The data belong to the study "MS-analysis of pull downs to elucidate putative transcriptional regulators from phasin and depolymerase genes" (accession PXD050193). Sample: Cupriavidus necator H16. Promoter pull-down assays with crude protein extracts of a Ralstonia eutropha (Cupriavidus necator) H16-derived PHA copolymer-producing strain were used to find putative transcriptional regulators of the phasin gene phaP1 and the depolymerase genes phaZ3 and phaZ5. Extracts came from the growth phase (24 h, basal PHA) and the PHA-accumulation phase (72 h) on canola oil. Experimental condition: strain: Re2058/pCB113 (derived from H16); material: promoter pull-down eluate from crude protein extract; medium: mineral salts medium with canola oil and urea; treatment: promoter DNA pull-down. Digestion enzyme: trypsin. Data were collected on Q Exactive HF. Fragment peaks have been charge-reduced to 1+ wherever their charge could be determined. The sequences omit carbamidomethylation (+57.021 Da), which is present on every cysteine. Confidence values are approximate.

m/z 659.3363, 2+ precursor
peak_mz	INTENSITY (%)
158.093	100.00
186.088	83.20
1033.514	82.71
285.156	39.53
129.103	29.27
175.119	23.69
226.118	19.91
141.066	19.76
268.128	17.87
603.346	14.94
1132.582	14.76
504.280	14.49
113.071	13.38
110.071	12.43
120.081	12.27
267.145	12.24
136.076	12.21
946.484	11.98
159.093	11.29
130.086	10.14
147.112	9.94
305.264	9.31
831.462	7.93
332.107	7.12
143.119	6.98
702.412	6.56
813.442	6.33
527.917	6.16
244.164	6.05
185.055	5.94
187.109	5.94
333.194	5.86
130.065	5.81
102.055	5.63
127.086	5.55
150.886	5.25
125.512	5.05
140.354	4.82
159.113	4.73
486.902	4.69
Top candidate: NAVSDEVVSIER 99%
Modified residues: none
Chemical formula: C54H92N16O22
Theoretical neutral mass: 1316.6572 Da
Explained intensity: 67%
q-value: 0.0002
From protein: Dioxygenase related to 2-nitropropane dioxygenase (H16_B0757, Q0K370)
Position in protein: 241-252
Organism: Cupriavidus necator
Stretches of unproven order: N1-A2, S9-E11
Peaks accounted for: y1 +R = 175.119, y4 +SIE = 504.280, y5 +V = 603.346, y6 +V = 702.412, y7 +E = 831.462, y8 +D = 946.484, y9 +S = 1033.514, y10 +V = 1132.582, b2 +NA = 186.088, b3 +V = 285.156, y7-H2O = 813.442, b3-H2O = 267.145, b3-NH3 = 268.128, a2 = 158.093, int(VS-CO) = 159.113, int(VS) = 187.109, int(SDE) = 332.107, immonium E = 102.055